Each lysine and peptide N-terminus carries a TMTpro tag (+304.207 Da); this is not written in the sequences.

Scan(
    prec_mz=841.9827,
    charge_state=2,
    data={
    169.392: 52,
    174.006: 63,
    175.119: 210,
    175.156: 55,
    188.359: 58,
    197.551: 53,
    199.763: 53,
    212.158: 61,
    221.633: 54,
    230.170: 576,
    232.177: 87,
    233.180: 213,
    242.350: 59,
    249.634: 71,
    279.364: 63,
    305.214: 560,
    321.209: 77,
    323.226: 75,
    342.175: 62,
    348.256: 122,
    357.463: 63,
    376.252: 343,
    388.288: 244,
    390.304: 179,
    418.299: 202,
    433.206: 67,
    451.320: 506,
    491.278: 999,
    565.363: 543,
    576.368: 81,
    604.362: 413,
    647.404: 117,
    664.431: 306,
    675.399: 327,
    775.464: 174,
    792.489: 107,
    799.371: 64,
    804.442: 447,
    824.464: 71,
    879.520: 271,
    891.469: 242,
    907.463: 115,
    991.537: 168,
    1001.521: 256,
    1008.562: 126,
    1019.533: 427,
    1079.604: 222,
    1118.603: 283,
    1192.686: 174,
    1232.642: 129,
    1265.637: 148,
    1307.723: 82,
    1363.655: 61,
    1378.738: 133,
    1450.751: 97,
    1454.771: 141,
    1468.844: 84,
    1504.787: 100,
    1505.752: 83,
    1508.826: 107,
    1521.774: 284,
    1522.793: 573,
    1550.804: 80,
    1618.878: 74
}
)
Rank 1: ADIAESQVNK, probability 0.99
Modifications: only the fixed ones
Elemental formula: C60[13C]14H125N15[15N]4O24
Calculated mass: 1681.9496 Da
Intensity explained: 61%
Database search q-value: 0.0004
Precursor neutral mass: 1681.951 Da
Residues the ladder does not order: none
Fragment matches: {"tag ion": 305.21, "internal-QVN": 342.18, "a1": 348.26, "b1": 376.25, "y1": 451.32, "b2": 491.28, "y2": 565.36, "a3": 576.37, "b3": 604.36, "y3-NH3": 647.40, "y3": 664.43, "b4": 675.40, "y4-NH3": 775.46, "y4": 792.49, "b5": 804.44, "y5": 879.52, "b6": 891.47, "y6-NH3": 991.54, "b7-H2O": 1001.52, "y6": 1008.56, "b7": 1019.53, "y7": 1079.60, "b8": 1118.60, "y8": 1192.69, "b9": 1232.64, "y9": 1307.72}

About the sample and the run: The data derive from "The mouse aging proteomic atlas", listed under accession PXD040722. Sample from Mus musculus. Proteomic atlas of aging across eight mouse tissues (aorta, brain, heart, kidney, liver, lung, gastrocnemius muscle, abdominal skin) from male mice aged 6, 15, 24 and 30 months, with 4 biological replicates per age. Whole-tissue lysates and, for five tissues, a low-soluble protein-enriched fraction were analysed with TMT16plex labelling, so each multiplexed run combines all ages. Sample details: strain: C57BL/6J; genotype: wild type; mixed in run: ages 6, 15, 24 and 30 months. Protease: trypsin. Spectra were acquired on Orbitrap Fusion Lumos.